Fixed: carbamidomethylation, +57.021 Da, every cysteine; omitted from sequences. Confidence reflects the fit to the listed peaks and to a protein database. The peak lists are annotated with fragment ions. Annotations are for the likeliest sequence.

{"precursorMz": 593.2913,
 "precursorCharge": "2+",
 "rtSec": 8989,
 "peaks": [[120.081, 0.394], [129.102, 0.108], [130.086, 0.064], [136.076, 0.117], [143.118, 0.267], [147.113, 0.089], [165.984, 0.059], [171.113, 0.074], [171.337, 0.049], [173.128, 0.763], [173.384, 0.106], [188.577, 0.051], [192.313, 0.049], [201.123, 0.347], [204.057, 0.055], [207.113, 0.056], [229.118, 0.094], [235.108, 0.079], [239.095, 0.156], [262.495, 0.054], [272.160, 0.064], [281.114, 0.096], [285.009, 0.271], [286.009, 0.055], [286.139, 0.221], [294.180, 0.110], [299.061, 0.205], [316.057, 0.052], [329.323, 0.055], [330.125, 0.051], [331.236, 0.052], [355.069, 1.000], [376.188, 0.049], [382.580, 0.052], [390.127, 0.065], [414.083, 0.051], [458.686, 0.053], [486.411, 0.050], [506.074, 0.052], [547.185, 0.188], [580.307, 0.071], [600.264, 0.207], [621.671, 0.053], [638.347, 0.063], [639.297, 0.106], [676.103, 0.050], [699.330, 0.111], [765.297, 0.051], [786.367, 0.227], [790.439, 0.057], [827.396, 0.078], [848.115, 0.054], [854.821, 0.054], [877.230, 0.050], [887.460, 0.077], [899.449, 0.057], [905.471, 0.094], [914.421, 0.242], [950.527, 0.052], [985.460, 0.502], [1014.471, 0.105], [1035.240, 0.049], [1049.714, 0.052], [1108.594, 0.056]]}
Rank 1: no confident match
Measured neutral mass: 1184.568 Da

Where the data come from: Label-free metaproteomics of stool microbes from healthy volunteers and ulcerative colitis patients, run in parallel with 16S rRNA sequencing, to find proteins differing between the groups. A subset of samples was also enriched with a biotinylated fluorophosphonate probe to profile active serine hydrolases. Sample details: organism: human gut microbiota; material: fecal microbes (stool). The protein sample was treated with trypsin for digestion. Fragmentation: HCD; instrument: Orbitrap Fusion.